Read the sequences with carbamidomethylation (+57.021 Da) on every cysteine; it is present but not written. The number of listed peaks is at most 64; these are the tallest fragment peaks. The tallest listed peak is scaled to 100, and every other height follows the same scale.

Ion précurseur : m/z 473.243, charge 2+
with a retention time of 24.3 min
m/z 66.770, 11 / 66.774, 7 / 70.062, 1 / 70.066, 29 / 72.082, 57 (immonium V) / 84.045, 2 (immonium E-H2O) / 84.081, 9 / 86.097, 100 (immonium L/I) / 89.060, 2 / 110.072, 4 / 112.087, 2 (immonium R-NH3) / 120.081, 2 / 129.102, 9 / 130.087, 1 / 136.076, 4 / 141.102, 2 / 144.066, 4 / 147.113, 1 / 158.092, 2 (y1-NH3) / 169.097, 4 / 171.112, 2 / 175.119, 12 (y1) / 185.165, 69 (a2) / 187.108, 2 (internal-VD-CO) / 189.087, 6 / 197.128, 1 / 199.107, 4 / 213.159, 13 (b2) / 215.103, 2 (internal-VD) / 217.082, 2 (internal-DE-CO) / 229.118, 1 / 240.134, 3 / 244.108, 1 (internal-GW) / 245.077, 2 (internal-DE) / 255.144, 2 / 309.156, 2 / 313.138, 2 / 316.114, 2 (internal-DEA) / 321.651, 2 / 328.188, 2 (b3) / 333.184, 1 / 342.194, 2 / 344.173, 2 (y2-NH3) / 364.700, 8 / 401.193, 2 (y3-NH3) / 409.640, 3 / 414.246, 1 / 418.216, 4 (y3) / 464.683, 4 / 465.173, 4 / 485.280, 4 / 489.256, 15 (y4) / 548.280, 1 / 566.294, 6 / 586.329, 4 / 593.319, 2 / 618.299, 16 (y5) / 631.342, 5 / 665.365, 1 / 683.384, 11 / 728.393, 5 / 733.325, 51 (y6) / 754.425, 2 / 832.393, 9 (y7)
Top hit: LVDEAGWR
Posterior probability: 0.99
Modifications: none
Molecular formula: C42H64N12O13
Theoretical neutral mass: 944.4716 Da
Share of listed intensity explained: 67%
Source protein: UDP-N-acetylenolpyruvoylglucosamine reductase (murB, B8H085)
Location: 236-243
Protein's organism: Caulobacter vibrioides

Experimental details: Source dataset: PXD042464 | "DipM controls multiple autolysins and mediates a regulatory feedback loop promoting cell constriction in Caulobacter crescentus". The material is from Caulobacter vibrioides. Sample conditions: strain: NA1000 derivative; material: cells; extract: anti-FLAG co-immunoprecipitation after formaldehyde crosslinking. The digesting enzyme was trypsin. Recorded with HCD fragmentation (instrument: Q Exactive Plus).